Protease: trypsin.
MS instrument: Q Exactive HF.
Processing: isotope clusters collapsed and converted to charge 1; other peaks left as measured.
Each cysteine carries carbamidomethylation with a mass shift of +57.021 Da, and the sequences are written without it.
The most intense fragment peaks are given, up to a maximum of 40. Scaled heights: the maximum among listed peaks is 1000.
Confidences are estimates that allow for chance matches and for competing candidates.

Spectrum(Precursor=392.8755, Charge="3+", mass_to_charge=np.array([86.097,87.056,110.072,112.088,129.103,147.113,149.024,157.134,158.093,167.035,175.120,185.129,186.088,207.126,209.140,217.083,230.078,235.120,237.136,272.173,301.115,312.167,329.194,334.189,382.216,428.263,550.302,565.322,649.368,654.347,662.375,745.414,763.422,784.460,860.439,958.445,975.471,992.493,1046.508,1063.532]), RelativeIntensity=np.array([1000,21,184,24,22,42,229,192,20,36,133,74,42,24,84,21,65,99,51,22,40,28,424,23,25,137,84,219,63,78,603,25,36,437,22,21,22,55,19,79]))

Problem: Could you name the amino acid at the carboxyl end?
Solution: Arginine (R)

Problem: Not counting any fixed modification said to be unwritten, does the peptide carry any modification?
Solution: Nope.

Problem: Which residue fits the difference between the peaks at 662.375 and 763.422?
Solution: Measured gap 101.047 versus residue mass 101.048: a match to threonine (T).

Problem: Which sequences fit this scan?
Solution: LANDTPHVPGR
Confidence: 99%

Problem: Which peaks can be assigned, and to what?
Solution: immonium L/I (86.097) | immonium N (87.056) | immonium H (110.072) | immonium R-NH3 (112.088) | a2 (157.134) | y1-NH3 (158.093) | y1 (175.120) | b2 (185.129) | int(AN) (186.088) | int(PH-CO) (207.126) | int(HV-CO) (209.140) | int(DT) (217.083) | int(ND) (230.078) | int(PH) (235.120) | int(HV) (237.136) | int(AND) (301.115) | y3-NH3 (312.167) | y3 (329.194) | int(PHV) (334.189) | y7++ (382.216) | y4 (428.263) | y5 (565.322) | y6 (662.375) | y7-H2O (745.414) | y7 (763.422) | y8-H2O (860.439) | y9-NH3 (975.471) | y9 (992.493) | y10-NH3 (1046.508) | y10 (1063.532)

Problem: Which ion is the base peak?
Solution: The m/z 86.097 peak is immonium L/I, meaning the immonium ion of leucine or isoleucine.

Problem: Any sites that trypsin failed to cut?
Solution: None were missed.